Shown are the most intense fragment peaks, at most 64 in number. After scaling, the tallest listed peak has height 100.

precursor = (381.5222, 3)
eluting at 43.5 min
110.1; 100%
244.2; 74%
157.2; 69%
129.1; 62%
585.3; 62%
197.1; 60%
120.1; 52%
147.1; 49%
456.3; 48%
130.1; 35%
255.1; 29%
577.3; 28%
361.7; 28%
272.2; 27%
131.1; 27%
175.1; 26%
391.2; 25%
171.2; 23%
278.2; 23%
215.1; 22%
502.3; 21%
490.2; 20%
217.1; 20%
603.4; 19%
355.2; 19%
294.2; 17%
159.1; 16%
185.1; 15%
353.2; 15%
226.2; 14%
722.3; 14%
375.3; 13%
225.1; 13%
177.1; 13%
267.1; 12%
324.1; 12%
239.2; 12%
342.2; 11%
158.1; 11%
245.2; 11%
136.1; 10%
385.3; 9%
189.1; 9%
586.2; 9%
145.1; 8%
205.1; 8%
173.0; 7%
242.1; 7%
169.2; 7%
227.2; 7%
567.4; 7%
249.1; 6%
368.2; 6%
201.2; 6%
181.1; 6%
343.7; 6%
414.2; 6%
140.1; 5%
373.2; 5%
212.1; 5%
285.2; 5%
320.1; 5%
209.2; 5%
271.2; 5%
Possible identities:
* TDGFHEALPR [99%]
Error: -6.0 ppm
Bond coverage: 7 of 9
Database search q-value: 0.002
Source protein: Uncharacterized protein (AB1Y20_003584, A0AB34J7M4)
Position in protein: 60-69
Measured neutral mass: 1141.545 Da
Peaks accounted for: imm H 110.1, imm F 120.1, y1-H2O 157.2, y1 175.1, a2 189.1, b2 217.1, y2-NH3 255.1, y2 272.2, y6^2 361.7, y3-NH3 368.2, y3 385.3, y4 456.3, y5-H2O 567.4, y5 585.3, y5+i 586.2, y6 722.3

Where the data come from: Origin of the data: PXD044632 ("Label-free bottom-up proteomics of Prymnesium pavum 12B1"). Organism: Prymnesium parvum. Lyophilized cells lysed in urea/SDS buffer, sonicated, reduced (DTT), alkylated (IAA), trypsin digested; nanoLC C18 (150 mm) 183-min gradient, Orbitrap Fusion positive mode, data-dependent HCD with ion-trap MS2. Conditions of this sample: strain: 12B1; material: lyophilized cell pellet; extract: tryptic peptides (urea/SDS lysate). The enzyme used for digestion was trypsin. Peptides were fragmented with HCD and the spectra were recorded on Orbitrap Fusion. MS2 resolution: low (0.5 m/z tolerance).